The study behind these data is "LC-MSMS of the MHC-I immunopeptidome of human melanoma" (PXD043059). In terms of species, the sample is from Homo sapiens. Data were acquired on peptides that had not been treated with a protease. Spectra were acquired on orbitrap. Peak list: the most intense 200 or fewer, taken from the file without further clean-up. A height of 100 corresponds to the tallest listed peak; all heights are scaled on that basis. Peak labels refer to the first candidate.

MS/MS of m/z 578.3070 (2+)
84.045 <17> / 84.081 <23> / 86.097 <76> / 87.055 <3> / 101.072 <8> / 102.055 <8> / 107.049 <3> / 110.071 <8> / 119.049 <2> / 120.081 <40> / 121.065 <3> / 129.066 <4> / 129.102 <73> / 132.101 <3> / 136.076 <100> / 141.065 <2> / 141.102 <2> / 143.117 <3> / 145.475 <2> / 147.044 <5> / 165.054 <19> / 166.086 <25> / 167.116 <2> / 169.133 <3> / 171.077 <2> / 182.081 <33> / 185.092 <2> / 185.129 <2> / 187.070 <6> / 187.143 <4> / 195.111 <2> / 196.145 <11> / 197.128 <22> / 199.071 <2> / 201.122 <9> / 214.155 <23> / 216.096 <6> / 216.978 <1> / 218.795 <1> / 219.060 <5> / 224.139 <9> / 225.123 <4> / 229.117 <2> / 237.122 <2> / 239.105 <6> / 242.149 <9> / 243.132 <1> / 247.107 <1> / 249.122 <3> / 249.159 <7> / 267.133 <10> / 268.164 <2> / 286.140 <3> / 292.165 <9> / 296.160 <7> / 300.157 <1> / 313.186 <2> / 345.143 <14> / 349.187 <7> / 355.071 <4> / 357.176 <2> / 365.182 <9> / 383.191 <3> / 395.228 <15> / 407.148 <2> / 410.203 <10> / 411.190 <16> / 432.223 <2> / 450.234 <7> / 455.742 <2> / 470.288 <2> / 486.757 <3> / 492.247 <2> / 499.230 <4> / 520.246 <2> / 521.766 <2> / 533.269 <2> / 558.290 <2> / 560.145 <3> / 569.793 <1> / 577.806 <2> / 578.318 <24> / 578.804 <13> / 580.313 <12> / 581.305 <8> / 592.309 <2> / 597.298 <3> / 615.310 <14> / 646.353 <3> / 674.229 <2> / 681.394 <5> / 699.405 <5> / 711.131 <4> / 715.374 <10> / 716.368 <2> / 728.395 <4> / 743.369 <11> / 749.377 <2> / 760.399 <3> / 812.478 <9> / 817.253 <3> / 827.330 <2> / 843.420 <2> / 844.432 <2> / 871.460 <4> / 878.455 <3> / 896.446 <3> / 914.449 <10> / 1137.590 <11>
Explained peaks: y1+ 166.086, y2+ 267.133, y3+ 395.228, y4+ 558.290, y5+ 615.310, y6+ 728.395, y7+ 843.420, y8+ 914.449, b2+ 242.149, b3+ 313.186, y2-H2O+ 249.122, y5-H2O+ 597.298, y8-H2O+ 896.446, b2-H2O+ 224.139, b2-NH3+ 225.123, b3-NH3+ 296.160, b4-H2O+ 410.203, b4-NH3+ 411.190, b6-H2O+ 580.313, b7-H2O+ 743.369, b8-H2O+ 871.460, b9-H2O++ 486.757, a1+ 101.072, a2+ 214.155, p-NH3++ 569.793, int(LA) 185.129, int(AD) 187.070, int(DI-CO) 201.122, int(DI) 229.117, int(DIG) 286.140, int(YK) 292.165, int(LAD) 300.157, int(GYK) 349.187, int(ADIG) 357.176, int(GYKT) 450.234, Q-NH3 immonium 84.045, K-NH3 immonium 84.081, L/I immonium 86.097, F immonium 120.081, Y immonium 136.076
Possible peptides:
1. QLADIGYKTF (confident, 99%)
Modified residues: none | Elemental formula: C54H82N12O16 | Precursor error: +2.0 ppm | Share of listed intensity explained: 55% | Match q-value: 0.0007 | Source protein: Cytochrome c oxidase assembly protein COX14 (COX14, Q96I36) | Residues: 6-15 | Protein's organism: Homo sapiens